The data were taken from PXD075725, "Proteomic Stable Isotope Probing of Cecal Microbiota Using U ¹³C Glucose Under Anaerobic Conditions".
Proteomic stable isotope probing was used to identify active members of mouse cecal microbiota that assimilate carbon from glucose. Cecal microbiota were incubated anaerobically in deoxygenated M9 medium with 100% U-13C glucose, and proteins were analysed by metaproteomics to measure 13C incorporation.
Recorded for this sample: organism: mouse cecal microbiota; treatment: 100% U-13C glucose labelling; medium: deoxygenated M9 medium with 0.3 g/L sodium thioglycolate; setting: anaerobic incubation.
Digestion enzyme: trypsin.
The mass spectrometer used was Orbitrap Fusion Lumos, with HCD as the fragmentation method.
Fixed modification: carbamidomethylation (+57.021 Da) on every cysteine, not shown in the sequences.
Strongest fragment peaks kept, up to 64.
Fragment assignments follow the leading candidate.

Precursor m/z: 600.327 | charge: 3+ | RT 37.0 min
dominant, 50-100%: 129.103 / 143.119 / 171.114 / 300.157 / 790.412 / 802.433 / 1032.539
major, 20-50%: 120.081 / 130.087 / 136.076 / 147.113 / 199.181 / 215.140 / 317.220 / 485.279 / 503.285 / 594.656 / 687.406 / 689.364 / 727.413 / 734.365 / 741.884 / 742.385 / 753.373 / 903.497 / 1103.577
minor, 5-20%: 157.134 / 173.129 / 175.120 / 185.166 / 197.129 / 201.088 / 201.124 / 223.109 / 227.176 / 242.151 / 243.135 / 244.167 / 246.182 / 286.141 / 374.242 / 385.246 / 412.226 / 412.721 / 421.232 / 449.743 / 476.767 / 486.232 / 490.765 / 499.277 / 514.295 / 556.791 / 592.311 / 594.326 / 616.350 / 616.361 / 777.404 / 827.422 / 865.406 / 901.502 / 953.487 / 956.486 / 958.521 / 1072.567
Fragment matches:
147.113: y1 +K
246.182: y2 +V
317.220: y3 +A
503.285: y5 +AD
687.406: y7 +AL
802.433: y8 +D
901.502: y9 +V
958.521: y10 +G
1072.567: y11 +N
486.232: b4
727.413: b6 +LK
421.232: b7^2 +N
449.743: b8^2 +G
499.277: b9^2 +V
556.791: b10^2 +D
592.311: b11^2 +A
741.884: b14^2 +LAD
777.404: b15^2 +A
129.103: y1-H2O
130.087: y1-NH3
412.226: b7-H2O^2
412.721: b7-NH3^2
490.765: b9-NH3^2
594.326: prec-H2O^3
594.656: prec-NH3^3
143.119: internal AV-CO
171.114: internal AV
215.140: internal EL-CO
243.135: internal EL
286.141: internal VDA
300.157: internal DAL
742.385: b14^2 M+1
Candidates, best first:
1. AREELKNGVDALADAVK (confident, 99%)
Modified residues: none
Theoretical neutral mass: 1797.9585 Da
Cleavages seen: 11 of 16
Precursor neutral mass: 1797.959 Da
Stretches of unproven order: A1-E4, L5-K6, A13-D14